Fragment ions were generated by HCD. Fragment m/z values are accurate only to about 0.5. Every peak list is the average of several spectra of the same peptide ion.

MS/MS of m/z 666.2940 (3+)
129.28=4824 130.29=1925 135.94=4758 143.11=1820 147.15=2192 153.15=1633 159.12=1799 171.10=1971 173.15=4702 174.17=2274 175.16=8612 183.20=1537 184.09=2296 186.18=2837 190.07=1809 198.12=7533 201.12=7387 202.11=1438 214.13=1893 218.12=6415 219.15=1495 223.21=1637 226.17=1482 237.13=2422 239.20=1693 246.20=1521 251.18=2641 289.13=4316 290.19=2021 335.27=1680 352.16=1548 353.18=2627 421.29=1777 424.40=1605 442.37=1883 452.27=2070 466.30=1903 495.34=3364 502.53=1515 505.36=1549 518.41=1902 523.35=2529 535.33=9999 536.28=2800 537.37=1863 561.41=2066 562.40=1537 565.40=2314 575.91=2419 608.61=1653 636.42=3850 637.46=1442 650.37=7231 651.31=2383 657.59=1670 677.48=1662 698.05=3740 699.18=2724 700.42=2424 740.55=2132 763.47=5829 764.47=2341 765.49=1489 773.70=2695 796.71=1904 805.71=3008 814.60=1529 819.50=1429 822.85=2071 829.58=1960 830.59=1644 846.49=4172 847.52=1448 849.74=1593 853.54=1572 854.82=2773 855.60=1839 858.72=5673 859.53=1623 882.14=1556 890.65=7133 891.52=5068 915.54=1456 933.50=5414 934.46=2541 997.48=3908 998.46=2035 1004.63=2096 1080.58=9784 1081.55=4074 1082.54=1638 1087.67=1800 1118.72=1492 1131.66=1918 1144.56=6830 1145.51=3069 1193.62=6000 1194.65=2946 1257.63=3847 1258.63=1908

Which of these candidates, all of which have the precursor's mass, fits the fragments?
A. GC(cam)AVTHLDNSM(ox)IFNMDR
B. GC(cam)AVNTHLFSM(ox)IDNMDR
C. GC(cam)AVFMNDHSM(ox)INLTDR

B (GC(cam)AVNTHLFSM(ox)IDNMDR). Ion types: b and y; matched: 10 for A, 19 for B and 8 for C.

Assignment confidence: almost certain
Assignments: 175.16 y1+ | 190.07 a2+ | 218.12 b2+ | 289.13 b3+ | 290.19 y2+ | 421.29 y3+ | 535.33 y4+ | 536.28 y4+ 13C | 650.37 y5+ | 651.31 y5+ 13C | 698.05 y11++ | 763.47 y6+ | 764.47 y6+ 13C | 805.71 y13++ | 853.54 b8+ | 854.82 y14++ or b15++ | 890.65 y15++ | 997.48 y8+ | 998.46 y8+ 13C | 1144.56 y9+ | 1145.51 y9+ 13C | 1257.63 y10+ | 1258.63 y10+ 13C